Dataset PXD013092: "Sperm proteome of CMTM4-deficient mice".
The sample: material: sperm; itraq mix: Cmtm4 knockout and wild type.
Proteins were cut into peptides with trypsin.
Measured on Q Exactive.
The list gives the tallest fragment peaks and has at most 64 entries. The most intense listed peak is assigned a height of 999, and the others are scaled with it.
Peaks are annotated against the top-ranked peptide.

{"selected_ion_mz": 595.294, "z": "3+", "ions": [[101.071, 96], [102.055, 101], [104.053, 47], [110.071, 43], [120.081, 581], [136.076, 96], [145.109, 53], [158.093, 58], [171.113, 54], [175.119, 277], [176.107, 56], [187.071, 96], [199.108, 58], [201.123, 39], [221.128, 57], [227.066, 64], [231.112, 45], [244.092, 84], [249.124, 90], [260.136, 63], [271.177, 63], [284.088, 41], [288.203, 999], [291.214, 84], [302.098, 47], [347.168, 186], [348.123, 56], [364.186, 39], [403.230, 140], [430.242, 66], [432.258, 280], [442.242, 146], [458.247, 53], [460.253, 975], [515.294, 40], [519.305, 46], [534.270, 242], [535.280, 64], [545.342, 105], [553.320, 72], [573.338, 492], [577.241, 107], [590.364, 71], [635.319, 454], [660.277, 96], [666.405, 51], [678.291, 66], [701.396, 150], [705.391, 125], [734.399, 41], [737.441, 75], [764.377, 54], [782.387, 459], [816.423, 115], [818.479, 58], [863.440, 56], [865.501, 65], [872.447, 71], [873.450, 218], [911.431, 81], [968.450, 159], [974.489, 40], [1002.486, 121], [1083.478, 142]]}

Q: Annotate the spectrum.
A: 175.119 (y1) | 288.203 (y2) | 403.230 (y3) | 534.270 (y4) | 635.319 (y5) | 782.387 (y6) | 911.431 (y7) | 968.450 (y8) | 1083.478 (y9) | 260.136 (b1) | 347.168 (b2) | 460.253 (b3) | 573.338 (b4) | 701.396 (b5) | 816.423 (b6) | 873.450 (b7) | 1002.486 (b8) | 158.093 (y1-NH3) | 271.177 (y2-NH3) | 764.377 (y6-H2O) | 442.242 (b3-H2O) | 432.258 (a3) | 545.342 (a4) | 974.489 (a8) | 187.071 (int GE) | 201.123 (int SL) | 221.128 (int FT-CO) | 231.112 (int FT-H2O) | 244.092 (int QD) | 249.124 (int FT) | 284.088 (int DGE-H2O) | 302.098 (int DGE) | 348.123 (int TMD) | 101.071 (imm Q) | 102.055 (imm E) | 104.053 (imm M) | 120.081 (imm F) | 145.109 (whole tag)

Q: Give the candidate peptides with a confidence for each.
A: {"(+144.10)-DSLLQDGEFTMDLR": "99%"}

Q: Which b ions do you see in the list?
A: b1, b2, b3, b4, b5, b6, b7 and b8.

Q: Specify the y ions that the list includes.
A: y1, y2, y3, y4, y5, y6, y7, y8 and y9.

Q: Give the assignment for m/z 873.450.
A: The signal at m/z 873.450 is annotated b7: the first 7 residues (DSLLQDG), charge 1+.

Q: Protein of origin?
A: Profilin-1 (Pfn1, P62962), residues 76 to 89.